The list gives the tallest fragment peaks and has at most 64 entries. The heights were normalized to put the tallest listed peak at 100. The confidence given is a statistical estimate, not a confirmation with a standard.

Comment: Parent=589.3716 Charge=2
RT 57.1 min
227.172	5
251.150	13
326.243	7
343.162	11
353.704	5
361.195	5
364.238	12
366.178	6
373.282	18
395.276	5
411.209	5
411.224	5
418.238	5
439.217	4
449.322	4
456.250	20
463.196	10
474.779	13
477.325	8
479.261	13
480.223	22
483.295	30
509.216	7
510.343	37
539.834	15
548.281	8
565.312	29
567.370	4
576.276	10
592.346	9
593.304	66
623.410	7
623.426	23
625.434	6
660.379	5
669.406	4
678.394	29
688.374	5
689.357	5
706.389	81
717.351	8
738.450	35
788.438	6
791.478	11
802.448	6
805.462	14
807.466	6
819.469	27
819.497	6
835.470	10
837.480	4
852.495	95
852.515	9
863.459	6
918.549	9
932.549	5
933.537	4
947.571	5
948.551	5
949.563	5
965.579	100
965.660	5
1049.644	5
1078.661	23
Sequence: VLLNDIHLLK
Conf.: confident, 99%
Modifications: none; Chemical formula: C55H96N14O14; Error: +4.8 ppm; Cleavages seen: 8 of 9
Matched peaks: 965.579 -> y8, 852.495 -> y7, 510.343 -> y4, 738.450 -> y6, 483.295 -> y8²⁺, 1078.661 -> y9, 623.426 -> y5, 480.223 -> NDIH internal, 373.282 -> y3, 539.834 -> y9²⁺, 805.462 -> b7, 474.779 -> y8-NH3²⁺, 479.261 -> DIHL internal, 251.150 -> IH internal, 343.162 -> LND internal, 835.470 -> y7-NH3, 918.549 -> b8, 326.243 -> b3, 788.438 -> b7-NH3, 366.178 -> DIH internal, 947.571 -> y8-H2O, 418.238 -> y7-NH3²⁺, 948.551 -> y8-NH3

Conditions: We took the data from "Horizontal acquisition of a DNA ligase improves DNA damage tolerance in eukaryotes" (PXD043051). Biological source: Adineta vaga. The sample: material: whole animal soluble protein extract. The peptides come from proteins digested with trypsin. Measured on timsTOF Pro.